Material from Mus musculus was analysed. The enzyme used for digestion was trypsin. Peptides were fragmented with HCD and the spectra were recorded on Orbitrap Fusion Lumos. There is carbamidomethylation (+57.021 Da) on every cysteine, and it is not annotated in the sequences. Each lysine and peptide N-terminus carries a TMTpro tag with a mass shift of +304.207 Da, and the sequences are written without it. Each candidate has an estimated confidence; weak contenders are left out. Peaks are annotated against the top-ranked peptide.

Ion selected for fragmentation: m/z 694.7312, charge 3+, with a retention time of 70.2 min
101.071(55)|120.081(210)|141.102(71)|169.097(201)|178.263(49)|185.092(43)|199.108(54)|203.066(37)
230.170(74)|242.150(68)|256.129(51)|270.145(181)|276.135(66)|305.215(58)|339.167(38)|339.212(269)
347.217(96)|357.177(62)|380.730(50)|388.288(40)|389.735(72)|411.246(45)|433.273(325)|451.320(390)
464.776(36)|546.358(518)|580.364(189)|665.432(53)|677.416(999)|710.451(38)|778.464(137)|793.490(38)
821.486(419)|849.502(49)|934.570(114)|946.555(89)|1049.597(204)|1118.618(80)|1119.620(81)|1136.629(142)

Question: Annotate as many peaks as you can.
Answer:
- 101.071: Imm-Q
- 120.081: Imm-F
- 141.102: PA-CO internal
- 169.097: PA internal
- 185.092: SP internal
- 199.108: TP internal
- 203.066: DS internal
- 242.150: QL internal
- 256.129: SPA internal
- 270.145: PAT internal
- 276.135: FQ internal
- 305.215: tag ion
- 339.212: y3(2+)
- 357.177: QLD internal
- 380.730: y4-H2O(2+)
- 389.735: y4(2+)
- 433.273: b1
- 451.320: y1
- 464.776: y6-H2O(2+)
- 546.358: b2
- 580.364: y2
- 665.432: a3
- 677.416: y3
- 778.464: y4
- 793.490: a4
- 821.486: b4
- 849.502: y5
- 934.570: b5
- 946.555: y6
- 1049.597: b6
- 1118.618: b7-H2O
- 1119.620: b7-H2O iso1
- 1136.629: b7

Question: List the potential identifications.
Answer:
1. QLFQLDSPATPEK (0.99)

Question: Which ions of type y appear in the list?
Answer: y1, y2, y3, y4, y5 and y6.

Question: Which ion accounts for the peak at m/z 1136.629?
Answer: The peak at m/z 1136.629 is the ion b7, which here means the first 7 residues (QLFQLDS), charge 1+.

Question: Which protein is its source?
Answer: Xanthine dehydrogenase/oxidase (Xdh, Q00519), residues 1295 to 1307.

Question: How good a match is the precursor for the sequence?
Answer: Against the calculated m/z of 694.7291, the error is +3.1 ppm.